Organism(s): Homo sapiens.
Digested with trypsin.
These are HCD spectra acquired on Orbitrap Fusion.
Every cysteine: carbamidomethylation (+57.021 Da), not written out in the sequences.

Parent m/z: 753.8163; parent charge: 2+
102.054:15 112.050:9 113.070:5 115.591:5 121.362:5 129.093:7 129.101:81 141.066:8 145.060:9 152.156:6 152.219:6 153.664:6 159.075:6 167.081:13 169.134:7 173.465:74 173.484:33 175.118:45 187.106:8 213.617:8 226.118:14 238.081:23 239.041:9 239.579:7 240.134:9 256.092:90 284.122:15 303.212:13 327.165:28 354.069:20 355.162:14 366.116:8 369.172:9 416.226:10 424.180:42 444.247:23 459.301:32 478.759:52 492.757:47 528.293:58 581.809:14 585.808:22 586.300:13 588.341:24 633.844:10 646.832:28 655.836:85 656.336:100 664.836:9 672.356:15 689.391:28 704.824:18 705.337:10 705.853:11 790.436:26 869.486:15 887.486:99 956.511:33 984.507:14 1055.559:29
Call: S(+79.97)ADVS(+79.97)PTTEGVKR 0.99
Mods: phosphorylation on S1 and phosphorylation on S5
Molecular formula: C55H97N17O28P2
Precursor mass error: +1.1 ppm
Share of listed intensity explained: 43%
Protein match: Tripartite motif-containing protein 2 (TRIM2, Q9C040)
Position in protein: 424-436
Protein's organism: Homo sapiens
Matched peaks:
102.054	imm. E
141.066	b2-H3PO4
175.118	y1
239.041	b2
256.092	b3-H3PO4
303.212	y2
354.069	b3
355.162	b4-H3PO4
444.247	y8^2
459.301	y4
478.759	y9-H3PO4^2
528.293	y10-H3PO4^2
585.808	y11-H3PO4^2
588.341	y5
689.391	y6
704.824	p-H3PO4^2
790.436	y7
869.486	y8-H2O
887.486	y8
956.511	y9-H3PO4